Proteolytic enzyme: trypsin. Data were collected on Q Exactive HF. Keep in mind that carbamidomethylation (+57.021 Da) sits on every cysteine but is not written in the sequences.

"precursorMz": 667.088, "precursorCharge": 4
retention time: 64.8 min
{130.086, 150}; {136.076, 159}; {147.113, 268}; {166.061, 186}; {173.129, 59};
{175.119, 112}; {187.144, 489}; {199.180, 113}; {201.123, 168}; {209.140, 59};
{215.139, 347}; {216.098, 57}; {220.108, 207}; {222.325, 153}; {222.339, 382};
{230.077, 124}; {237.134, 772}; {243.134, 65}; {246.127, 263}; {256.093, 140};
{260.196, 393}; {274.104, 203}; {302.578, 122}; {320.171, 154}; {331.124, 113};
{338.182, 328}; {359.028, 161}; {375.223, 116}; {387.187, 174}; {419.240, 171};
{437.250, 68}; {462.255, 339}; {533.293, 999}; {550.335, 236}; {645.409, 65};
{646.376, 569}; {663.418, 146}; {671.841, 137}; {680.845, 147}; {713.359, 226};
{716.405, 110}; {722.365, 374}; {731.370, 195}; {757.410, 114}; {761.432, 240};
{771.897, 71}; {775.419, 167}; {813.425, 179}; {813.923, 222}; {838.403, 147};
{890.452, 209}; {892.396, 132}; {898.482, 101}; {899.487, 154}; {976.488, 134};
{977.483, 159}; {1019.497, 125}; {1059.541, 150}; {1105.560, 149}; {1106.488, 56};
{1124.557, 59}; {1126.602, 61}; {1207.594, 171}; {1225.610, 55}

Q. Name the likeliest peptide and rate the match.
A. VHTVLISTQHDETVTNDEIASDLK, secure

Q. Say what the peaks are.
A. 130.086 (y1-NH3), 147.113 (y1), 173.129 (internal TV-CO), 201.123 (internal TV), 209.140 (a2), 215.139 (internal EI-CO), 216.098 (internal TN), 230.077 (internal ND), 237.134 (b2), 243.134 (internal EI), 256.093 (internal ASD-H2O), 260.196 (y2), 274.104 (internal ASD), 320.171 (b3-H2O), 331.124 (internal TND), 338.182 (b3), 375.223 (y3), 387.187 (internal IASD), 419.240 (b4-H2O), 437.250 (b4), 462.255 (y4), 533.293 (y5), 550.335 (b5), 645.409 (b6-H2O), 646.376 (y6), 663.418 (b6), 671.841 (b12-H2O^2), 680.845 (b12^2), 722.365 (b13-H2O^2), 731.370 (b13^2), 757.410 (y7-H2O), 771.897 (b14-H2O^2), 775.419 (y7), 890.452 (y8)

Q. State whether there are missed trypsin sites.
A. No site was missed.

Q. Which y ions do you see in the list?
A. y1, y2, y3, y4, y5, y6, y7 and y8.

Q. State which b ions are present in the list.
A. b2, b3, b4, b5, b6, b12 and b13.